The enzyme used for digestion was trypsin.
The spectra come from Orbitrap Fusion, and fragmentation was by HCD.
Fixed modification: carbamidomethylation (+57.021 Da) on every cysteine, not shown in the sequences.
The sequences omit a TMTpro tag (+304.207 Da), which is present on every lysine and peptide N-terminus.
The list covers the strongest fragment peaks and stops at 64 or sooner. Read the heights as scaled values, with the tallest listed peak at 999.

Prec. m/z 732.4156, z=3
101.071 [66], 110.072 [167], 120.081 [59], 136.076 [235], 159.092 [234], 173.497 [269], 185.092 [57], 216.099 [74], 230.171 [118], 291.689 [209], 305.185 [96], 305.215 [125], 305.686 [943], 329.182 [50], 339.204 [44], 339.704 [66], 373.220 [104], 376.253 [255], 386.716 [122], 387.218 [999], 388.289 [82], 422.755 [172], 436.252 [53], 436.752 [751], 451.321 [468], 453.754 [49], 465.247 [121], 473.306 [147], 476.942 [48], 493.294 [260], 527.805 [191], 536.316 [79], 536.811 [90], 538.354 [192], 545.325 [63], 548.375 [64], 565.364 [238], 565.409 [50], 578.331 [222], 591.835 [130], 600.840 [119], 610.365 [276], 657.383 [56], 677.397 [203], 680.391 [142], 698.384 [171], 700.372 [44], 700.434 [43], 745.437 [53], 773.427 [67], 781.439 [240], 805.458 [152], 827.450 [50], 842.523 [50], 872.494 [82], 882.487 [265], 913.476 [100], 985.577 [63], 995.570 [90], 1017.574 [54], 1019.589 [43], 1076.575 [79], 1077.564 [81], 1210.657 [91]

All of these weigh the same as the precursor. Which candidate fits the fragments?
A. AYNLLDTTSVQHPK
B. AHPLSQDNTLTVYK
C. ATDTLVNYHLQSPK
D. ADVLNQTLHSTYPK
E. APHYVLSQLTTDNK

E
How many b and y ions does each candidate match? 3 for A, 4 for B, 4 for C, 3 for D and 20 for E.

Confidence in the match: 99%
Explained peaks:
| m/z | ion |
|---|---|
| 101.071 | immonium Q |
| 110.072 | immonium H |
| 136.076 | immonium Y |
| 216.099 | internal-SQ |
| 305.215 | intact tag |
| 305.686 | b3++ |
| 329.182 | internal-LSQ |
| 376.253 | b1 |
| 387.218 | b4++ |
| 436.752 | b5++ |
| 451.321 | y1 |
| 473.306 | b2 |
| 493.294 | b6++ |
| 527.805 | b7-H2O++ |
| 536.811 | b7++ |
| 565.364 | y2 |
| 591.835 | b8-H2O++ |
| 600.840 | b8++ |
| 610.365 | b3 |
| 657.383 | b9++ |
| 680.391 | y3 |
| 745.437 | a4 |
| 773.427 | b4 |
| 781.439 | y4 |
| 872.494 | b5 |
| 882.487 | y5 |
| 985.577 | b6 |
| 995.570 | y6 |
| 1210.657 | y8 |
Another precursor seems to contribute: CIVQTTSWSQCSK [z=3] - y2 538.354, b2 578.331, b3 677.397, y3 698.384, b4 805.458, y5 913.476